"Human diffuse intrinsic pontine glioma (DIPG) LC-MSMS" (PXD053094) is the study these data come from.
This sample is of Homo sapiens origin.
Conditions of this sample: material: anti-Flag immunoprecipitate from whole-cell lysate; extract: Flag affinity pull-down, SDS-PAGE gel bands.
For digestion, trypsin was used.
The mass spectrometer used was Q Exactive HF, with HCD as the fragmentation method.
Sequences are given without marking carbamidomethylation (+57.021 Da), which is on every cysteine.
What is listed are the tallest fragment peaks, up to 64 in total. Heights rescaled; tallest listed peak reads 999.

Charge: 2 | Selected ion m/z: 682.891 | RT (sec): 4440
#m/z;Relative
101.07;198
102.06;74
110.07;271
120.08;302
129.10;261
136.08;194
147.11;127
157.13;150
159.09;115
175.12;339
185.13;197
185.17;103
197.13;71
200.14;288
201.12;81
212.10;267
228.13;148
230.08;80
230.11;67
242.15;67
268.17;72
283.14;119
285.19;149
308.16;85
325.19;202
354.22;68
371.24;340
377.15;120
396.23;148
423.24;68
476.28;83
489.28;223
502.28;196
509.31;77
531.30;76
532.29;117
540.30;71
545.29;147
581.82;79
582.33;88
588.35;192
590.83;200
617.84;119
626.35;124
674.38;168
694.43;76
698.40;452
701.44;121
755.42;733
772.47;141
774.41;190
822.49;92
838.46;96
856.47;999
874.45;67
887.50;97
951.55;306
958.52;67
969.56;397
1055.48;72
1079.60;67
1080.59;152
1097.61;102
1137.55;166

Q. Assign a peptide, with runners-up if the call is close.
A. LAT[Dehydrated]QLTGPVMPVR - 90%

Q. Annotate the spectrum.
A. immonium Q = 101.07 | a2 = 157.13 | y1 = 175.12 | b2 = 185.13 | internal PV = 197.13 | internal T[Dehydrated]Q = 212.10 | internal QL = 242.15 | b3 = 268.17 | internal AT[Dehydrated]Q = 283.14 | internal T[Dehydrated]QL = 325.19 | y3-NH3 = 354.22 | y3 = 371.24 | b4 = 396.23 | y9-H2O^2 = 476.28 | y4 = 502.28 | b5 = 509.31 | y10-H2O^2 = 540.30 | y11-H2O^2 = 581.82 | y11-H2O^2 13C = 582.33 | y11^2 = 590.83 | y12-NH3^2 = 617.84 | y12^2 = 626.35 | parent-NH3^2 = 674.38 | y6 = 698.40 | y7 = 755.42 | y8-H2O = 838.46 | y8 = 856.47 | y9-H2O = 951.55 | y9 = 969.56 | y10-H2O = 1079.60 | y10-NH3 = 1080.59 | y10 = 1097.61